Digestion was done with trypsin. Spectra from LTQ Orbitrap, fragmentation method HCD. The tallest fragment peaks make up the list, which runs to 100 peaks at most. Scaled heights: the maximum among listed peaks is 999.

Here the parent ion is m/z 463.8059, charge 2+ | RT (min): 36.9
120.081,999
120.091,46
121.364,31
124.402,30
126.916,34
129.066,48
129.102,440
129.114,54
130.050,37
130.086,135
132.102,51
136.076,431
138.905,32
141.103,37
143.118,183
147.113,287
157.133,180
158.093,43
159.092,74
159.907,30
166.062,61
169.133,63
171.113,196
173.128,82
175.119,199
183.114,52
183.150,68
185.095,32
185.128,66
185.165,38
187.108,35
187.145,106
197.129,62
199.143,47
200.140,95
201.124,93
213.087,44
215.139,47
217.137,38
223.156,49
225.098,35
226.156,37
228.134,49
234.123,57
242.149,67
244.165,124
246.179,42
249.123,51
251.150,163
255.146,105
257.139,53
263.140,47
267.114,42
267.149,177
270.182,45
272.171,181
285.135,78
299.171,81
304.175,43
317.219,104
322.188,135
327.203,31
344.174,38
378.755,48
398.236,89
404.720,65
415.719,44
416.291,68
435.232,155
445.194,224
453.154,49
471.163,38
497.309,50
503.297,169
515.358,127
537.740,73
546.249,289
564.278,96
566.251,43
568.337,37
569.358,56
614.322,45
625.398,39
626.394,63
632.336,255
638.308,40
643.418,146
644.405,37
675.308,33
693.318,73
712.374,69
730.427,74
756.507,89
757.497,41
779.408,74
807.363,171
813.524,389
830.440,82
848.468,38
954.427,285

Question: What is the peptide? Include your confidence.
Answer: IGLQVVAVK
Confidence: 0.99

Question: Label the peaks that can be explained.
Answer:
y1-H2O: 129.10
y8: 813.52
y1: 147.11
b2: 171.11
a2: 143.12
y6: 643.42
y1-NH3: 130.09
y5: 515.36
y3: 317.22
y7: 756.51
y4: 416.29
y6-NH3: 626.39
y7²⁺: 378.76
y2: 246.18

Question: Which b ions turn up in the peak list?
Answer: b2.

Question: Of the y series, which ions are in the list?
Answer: y1, y2, y3, y4, y5, y6, y7 and y8.